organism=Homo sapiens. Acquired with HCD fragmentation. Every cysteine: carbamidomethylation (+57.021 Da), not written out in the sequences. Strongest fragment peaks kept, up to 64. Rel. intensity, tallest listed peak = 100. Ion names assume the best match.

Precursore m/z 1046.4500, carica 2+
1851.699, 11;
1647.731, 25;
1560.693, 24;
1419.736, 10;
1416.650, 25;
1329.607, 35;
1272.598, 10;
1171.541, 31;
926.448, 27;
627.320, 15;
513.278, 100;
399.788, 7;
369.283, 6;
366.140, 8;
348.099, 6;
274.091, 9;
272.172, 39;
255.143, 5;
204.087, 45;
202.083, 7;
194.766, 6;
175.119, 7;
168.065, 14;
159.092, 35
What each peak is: 513.278 = y5; 272.172 = y2; 1329.607 = y14; 159.092 = W immonium; 1171.541 = y12; 926.448 = y9; 1647.731 = y18; 1416.650 = y15; 1560.693 = y17; 627.320 = y6; 1272.598 = y13; 175.119 = y1; 202.083 = internal-NS; 255.143 = y2-NH3
Peptide matches: {"GSWNSGSSGTGSTGNQNPGSPR": "90%"}
Mass error: -7.0 ppm
From protein: Fibrinogen alpha chain (FGA, P02671)